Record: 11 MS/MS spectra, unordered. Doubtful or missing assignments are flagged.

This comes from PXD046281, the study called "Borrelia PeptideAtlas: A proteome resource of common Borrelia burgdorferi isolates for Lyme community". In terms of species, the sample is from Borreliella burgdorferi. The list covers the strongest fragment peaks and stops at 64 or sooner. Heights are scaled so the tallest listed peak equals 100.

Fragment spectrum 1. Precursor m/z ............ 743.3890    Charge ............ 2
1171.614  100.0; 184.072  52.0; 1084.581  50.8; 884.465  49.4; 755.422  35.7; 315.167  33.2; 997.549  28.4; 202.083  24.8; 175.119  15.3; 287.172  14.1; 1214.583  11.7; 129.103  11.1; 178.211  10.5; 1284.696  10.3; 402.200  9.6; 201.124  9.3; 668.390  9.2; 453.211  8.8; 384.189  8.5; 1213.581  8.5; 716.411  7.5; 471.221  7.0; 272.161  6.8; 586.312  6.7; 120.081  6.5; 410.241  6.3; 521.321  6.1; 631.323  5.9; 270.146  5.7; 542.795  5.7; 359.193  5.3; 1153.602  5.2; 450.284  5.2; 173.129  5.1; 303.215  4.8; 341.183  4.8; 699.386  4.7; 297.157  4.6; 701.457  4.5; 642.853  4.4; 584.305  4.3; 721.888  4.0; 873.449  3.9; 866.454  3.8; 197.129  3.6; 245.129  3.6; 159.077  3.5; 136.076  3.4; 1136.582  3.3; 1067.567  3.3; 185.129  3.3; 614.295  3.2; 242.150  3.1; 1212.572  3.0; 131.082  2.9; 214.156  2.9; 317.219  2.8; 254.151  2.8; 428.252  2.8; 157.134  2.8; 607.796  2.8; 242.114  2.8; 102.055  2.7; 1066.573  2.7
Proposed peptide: [Acetyl]-SALSSLESFAFKR at M+1 (confidence 90%)
Peaks accounted for:
- y10, 1171.614
- y9, 1084.581
- y7, 884.465
- y6, 755.422
- y8, 997.549
- y1, 175.119
- y11, 1284.696
- int. LS, 201.124
- y5, 668.390
- int. SFAF, 453.211
- int. ALS, 272.161
- y10++, 586.312
- imm(F), 120.081
- y4, 521.321
- y9++, 542.795
- int. ALSS, 359.193
- y10-H2O, 1153.602
- y3, 450.284
- int. LS-CO, 173.129
- y2, 303.215
- y11++, 642.853
- y7-H2O, 866.454
- y9-H2O M+1, 1067.567
- int. AL, 185.129
- int. ALS-H2O, 254.151
- int. AL-CO, 157.134
- a1, 102.055
- y9-H2O, 1066.573

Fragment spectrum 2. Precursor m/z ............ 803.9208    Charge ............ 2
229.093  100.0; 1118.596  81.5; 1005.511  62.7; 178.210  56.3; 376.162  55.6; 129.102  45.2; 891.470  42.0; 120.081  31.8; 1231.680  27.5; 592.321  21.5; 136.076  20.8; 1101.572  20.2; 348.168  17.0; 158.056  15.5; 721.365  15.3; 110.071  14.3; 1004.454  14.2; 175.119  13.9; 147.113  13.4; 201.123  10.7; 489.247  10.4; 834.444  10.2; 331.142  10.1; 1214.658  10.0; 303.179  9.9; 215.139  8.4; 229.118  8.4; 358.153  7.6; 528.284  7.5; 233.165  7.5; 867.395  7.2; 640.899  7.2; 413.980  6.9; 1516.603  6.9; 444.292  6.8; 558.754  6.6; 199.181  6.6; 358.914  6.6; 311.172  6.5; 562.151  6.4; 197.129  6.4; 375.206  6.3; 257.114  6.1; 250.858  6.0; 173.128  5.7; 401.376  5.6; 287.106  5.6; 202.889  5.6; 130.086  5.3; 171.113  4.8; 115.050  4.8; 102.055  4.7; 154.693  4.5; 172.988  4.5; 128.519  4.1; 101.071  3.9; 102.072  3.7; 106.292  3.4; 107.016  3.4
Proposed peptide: [Acetyl]-N[Deamidated]AFILNGIEGFNVR (confidence 90%)
Error: +7.4 ppm
Peaks accounted for:
- y10, 1118.596
- y9, 1005.511
- y8, 891.470
- imm(F), 120.081
- y11, 1231.680
- y5, 592.321
- y10-NH3, 1101.572
- y6, 721.365
- y1, 175.119
- y7, 834.444
- y11-NH3, 1214.658
- int. GI, 171.113
- imm(E), 102.055

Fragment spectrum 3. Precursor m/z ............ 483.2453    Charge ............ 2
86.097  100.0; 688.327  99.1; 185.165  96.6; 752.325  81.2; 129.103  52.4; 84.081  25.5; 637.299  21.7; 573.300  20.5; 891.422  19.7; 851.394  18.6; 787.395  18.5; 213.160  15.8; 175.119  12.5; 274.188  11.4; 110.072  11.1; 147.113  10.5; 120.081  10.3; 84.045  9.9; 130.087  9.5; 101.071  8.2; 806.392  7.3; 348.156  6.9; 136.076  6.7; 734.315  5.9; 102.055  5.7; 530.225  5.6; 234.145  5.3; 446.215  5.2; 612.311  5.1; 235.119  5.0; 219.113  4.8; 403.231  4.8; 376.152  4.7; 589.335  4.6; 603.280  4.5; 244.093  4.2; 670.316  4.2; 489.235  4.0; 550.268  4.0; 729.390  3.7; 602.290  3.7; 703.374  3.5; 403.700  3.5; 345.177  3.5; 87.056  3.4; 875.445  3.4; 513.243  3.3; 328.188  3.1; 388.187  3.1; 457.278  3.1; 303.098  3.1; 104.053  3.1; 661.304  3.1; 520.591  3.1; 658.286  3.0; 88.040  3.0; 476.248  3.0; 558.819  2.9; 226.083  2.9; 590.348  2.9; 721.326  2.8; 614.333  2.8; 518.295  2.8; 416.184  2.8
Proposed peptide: LVDSM[Oxidation]EVR at M+1 (confidence 99%)
Peaks accounted for:
- imm(L/I), 86.097
- y6-CH4SO, 688.327
- a2, 185.165
- y6, 752.325
- y5, 637.299
- y5-CH4SO, 573.300
- y7, 851.394
- y7-CH4SO, 787.395
- b2, 213.160
- y1, 175.119
- y2, 274.188
- imm(E-H2O), 84.045
- y6-H2O, 734.315
- imm(E), 102.055
- y3, 403.231
- int. M[Oxidation]EV, 376.152
- y4, 550.268
- b3, 328.188
- imm(M), 104.053
- imm(D), 88.040

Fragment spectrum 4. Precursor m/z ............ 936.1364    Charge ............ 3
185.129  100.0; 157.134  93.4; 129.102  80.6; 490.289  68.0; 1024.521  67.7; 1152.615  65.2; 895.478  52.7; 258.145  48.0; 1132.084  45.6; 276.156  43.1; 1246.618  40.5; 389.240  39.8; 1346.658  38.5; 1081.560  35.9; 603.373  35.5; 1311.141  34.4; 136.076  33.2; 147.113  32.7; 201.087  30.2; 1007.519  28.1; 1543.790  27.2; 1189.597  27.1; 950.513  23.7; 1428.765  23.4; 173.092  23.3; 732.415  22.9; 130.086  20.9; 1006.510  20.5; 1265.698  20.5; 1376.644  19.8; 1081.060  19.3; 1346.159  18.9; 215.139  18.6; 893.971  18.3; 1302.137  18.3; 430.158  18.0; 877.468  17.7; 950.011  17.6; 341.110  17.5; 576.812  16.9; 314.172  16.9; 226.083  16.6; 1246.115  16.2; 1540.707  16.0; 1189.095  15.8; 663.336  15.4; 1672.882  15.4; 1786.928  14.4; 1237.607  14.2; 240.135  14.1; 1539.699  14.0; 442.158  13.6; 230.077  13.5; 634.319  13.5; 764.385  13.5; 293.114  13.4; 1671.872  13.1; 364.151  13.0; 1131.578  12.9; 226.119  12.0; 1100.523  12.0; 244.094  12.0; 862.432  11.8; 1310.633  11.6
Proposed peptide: unknown

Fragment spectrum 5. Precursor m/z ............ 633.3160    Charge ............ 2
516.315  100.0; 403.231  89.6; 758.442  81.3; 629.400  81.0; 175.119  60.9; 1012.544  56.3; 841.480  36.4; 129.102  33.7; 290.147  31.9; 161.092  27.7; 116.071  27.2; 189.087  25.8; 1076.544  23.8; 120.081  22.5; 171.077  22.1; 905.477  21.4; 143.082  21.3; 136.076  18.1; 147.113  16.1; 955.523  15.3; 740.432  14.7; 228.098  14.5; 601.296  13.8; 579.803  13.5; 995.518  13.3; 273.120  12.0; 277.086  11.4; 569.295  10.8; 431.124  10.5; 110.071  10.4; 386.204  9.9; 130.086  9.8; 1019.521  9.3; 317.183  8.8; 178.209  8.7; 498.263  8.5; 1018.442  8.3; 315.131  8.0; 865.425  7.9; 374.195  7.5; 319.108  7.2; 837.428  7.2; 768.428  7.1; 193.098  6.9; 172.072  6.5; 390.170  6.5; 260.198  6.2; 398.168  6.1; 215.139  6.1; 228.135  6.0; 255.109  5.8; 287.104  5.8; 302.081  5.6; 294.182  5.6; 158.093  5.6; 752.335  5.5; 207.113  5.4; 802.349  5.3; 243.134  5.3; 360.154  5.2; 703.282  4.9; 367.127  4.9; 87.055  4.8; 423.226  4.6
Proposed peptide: STGNM[Oxidation]ELILDR at M+1 (confidence 99%)
Peaks accounted for:
- y4, 516.315
- y3, 403.231
- y6, 758.442
- y5, 629.400
- y1, 175.119
- y9-CH4SO, 1012.544
- y7-CH4SO, 841.480
- y2, 290.147
- a2, 161.092
- b2, 189.087
- y9, 1076.544
- b2-H2O, 171.077
- y7, 905.477
- y8-CH4SO, 955.523
- y6-H2O, 740.432
- b3-H2O, 228.098
- y2-NH3, 273.120
- int. M[Oxidation]E, 277.086
- y3-NH3, 386.204
- y8, 1019.521
- int. GNM[Oxidation], 319.108
- int. GN, 172.072
- int. M[Oxidation]EL, 390.170
- int. EL-CO, 215.139
- y1-NH3, 158.093
- int. EL, 243.134
- b4, 360.154
- imm(N), 87.055

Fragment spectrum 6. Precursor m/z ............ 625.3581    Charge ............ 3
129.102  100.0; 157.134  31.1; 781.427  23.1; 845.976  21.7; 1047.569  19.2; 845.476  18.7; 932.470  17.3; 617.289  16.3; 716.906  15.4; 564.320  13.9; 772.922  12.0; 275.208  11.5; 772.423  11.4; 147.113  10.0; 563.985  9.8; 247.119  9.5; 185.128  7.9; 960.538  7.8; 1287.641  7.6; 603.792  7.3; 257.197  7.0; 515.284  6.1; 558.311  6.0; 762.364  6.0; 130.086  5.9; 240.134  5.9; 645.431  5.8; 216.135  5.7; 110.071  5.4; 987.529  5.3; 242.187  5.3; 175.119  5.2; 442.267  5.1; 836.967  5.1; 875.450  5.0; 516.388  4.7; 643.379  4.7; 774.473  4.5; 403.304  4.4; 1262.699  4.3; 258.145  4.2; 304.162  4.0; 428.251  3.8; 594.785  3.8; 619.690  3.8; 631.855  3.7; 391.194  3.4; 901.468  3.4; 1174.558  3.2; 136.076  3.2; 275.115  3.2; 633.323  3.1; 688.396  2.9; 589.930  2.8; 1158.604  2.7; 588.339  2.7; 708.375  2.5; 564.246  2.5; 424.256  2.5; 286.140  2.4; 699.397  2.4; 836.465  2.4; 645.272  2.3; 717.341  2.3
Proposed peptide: none found

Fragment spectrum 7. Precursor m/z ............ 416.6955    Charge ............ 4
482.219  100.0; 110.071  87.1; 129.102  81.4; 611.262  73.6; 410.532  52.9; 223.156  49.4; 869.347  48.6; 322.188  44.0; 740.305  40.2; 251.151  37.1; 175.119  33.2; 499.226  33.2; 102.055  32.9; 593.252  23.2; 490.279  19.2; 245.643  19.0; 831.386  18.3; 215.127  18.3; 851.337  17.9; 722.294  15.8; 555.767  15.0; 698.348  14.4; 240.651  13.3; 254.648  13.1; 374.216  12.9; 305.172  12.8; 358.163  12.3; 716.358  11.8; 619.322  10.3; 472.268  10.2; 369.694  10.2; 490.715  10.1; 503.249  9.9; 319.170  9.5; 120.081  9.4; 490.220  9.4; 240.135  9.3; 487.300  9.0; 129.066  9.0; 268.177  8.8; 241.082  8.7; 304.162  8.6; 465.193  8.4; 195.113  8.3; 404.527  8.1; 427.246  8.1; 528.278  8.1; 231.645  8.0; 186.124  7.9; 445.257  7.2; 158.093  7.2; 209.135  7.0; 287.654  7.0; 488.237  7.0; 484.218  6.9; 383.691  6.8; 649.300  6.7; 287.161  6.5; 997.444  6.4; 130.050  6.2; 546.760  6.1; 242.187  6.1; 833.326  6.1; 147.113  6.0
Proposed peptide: unknown

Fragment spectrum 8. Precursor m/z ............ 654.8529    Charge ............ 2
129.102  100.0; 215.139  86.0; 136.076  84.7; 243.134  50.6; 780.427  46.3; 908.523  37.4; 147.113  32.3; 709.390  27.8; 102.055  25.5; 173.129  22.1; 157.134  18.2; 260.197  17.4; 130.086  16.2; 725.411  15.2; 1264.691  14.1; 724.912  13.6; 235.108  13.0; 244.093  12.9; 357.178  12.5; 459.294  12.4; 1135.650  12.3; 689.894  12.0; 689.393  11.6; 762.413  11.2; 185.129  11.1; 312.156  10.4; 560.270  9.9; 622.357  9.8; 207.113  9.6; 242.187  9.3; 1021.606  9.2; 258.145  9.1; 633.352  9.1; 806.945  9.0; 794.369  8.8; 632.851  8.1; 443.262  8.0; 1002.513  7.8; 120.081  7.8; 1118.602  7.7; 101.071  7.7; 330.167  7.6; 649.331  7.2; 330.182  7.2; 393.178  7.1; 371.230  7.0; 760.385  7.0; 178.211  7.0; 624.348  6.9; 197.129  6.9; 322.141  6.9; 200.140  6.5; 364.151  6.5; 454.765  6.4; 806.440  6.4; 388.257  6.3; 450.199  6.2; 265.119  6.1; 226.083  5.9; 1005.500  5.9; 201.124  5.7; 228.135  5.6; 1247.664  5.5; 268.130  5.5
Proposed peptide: [Acetyl]-ENLKASYAQIK at M+2 (confidence 80%) / [Acetyl]-EN[Deamidated]LKASYAQIK at M+1 (confidence 10%)
The 1 Da shift has two readings: isotope or deamidation.
Peaks accounted for (best match):
- y1-H2O, 129.102
- imm(Y), 136.076
- y7, 780.427
- y8, 908.523
- y1, 147.113
- y6, 709.390
- imm(E), 102.055
- y2, 260.197
- y1-NH3, 130.086
- y4, 459.294
- y10, 1135.650
- y7-H2O, 762.413
- y5, 622.357
- y2-H2O, 242.187
- y9, 1021.606
- imm(Q), 101.071
- int. ASYA, 393.178
- y3-NH3, 371.230
- int. ASY, 322.141
- y8++, 454.765
- y3, 388.257
- int. SYAQ, 450.199

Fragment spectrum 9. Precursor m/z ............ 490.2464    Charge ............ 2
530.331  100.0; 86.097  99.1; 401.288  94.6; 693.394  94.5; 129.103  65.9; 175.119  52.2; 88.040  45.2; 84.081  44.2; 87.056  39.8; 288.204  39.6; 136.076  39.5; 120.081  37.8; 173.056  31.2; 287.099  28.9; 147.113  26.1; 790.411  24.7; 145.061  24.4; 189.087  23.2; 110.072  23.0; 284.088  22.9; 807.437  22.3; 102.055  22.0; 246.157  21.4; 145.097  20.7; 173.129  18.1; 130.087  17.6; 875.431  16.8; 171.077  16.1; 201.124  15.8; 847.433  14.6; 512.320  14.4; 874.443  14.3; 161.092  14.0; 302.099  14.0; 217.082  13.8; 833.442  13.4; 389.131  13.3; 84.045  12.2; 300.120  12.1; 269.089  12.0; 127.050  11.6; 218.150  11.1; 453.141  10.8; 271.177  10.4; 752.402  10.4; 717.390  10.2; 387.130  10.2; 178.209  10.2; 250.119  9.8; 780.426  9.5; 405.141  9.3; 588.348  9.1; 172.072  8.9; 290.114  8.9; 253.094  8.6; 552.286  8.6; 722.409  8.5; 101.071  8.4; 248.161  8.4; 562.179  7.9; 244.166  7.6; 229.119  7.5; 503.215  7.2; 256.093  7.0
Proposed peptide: N[Deamidated]GNYEIIR (confidence 99%)
Error: +1.2 ppm
Peaks accounted for:
- y4, 530.331
- imm(L/I), 86.097
- y3, 401.288
- y5, 693.394
- y1, 175.119
- a1, 88.040
- imm(N), 87.056
- y2, 288.204
- imm(Y), 136.076
- b2, 173.056
- b3, 287.099
- y6-NH3, 790.411
- a2, 145.061
- y6, 807.437
- imm(E), 102.055
- y7-NH3, 847.433
- y4-H2O, 512.320
- imm(E-H2O), 84.045
- b3-H2O, 269.089
- y2-NH3, 271.177
- int. GN, 172.072
- b5-NH3, 562.179

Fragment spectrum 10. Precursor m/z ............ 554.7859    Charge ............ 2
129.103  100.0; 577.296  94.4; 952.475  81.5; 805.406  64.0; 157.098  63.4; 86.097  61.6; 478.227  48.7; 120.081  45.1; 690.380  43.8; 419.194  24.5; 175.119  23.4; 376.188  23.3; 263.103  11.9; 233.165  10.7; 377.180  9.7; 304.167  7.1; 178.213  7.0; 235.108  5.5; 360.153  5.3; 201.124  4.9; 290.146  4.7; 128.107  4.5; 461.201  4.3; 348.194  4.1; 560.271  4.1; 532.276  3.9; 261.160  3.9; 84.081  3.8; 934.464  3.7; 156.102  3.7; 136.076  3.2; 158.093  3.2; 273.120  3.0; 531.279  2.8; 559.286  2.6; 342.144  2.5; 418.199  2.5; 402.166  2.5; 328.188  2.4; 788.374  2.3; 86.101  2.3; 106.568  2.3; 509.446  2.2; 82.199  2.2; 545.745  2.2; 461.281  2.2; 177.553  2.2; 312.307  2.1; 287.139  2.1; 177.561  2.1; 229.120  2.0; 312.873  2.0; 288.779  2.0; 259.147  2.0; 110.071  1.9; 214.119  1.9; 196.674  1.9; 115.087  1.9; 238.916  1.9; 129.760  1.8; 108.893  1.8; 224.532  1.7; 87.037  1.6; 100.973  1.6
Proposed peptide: [Acetyl]-IFDIVTSDR at M+1 (confidence 90%)
Peaks accounted for:
- y5, 577.296
- y8, 952.475
- y7, 805.406
- imm(L/I), 86.097
- y4, 478.227
- imm(F), 120.081
- y6, 690.380
- y1, 175.119
- int. FDI, 376.188
- int. FD, 263.103
- y3, 377.180
- int. FD-CO, 235.108
- y3-NH3, 360.153
- int. VT, 201.124
- y2, 290.146
- a1, 128.107
- y4-NH3, 461.201
- y5-NH3, 560.271
- b4 M+1, 532.276
- y8-H2O, 934.464
- b1, 156.102
- y1-NH3, 158.093
- y2-NH3, 273.120
- b4, 531.279
- y5-H2O, 559.286
- b3, 418.199
- int. DIV, 328.188
- y7-NH3, 788.374
- int. DI, 229.120

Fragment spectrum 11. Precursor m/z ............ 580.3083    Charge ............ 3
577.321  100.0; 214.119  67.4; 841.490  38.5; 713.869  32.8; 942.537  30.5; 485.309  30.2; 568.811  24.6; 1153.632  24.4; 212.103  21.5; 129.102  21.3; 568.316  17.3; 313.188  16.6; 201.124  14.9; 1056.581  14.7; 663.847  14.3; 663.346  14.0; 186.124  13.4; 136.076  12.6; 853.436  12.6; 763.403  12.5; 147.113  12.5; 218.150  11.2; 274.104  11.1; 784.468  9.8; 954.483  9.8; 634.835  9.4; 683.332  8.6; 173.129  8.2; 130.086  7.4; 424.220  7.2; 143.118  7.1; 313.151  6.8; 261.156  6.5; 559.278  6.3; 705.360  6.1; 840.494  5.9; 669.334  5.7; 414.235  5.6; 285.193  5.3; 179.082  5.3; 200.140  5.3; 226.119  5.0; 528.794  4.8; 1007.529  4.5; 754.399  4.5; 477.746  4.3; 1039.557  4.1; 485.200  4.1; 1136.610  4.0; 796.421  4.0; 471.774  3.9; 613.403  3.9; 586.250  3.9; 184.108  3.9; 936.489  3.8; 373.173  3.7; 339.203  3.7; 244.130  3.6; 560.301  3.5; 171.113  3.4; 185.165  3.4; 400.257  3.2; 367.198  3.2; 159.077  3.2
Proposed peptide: [Acetyl]-GIVTGDPNTGGNKPGLAK at M+1 (confidence 99%)
Peaks accounted for:
- y12++, 577.321
- y9, 841.490
- y15++, 713.869
- y10, 942.537
- y5, 485.309
- y12-NH3++, 568.811
- y12, 1153.632
- int. PN, 212.103
- y1-H2O, 129.102
- y12-H2O++, 568.316
- y2-NH3, 201.124
- y11, 1056.581
- y14++ M+1, 663.847
- y14++, 663.346
- y16++, 763.403
- y1, 147.113
- y2, 218.150
- int. TGD, 274.104
- y8, 784.468
- y13++, 634.835
- y1-NH3, 130.086
- int. GL-CO, 143.118
- int. PNT, 313.151
- y15-NH3++, 705.360
- y2-H2O, 200.140
- y11++, 528.794
- y16-H2O++, 754.399
- y11-NH3, 1039.557
- y12-NH3, 1136.610
- y10++, 471.774
- y6, 613.403
- int. PN-CO, 184.108
- int. VTGD, 373.173
- int. PGLA, 339.203
- int. GL, 171.113
- int. TG, 159.077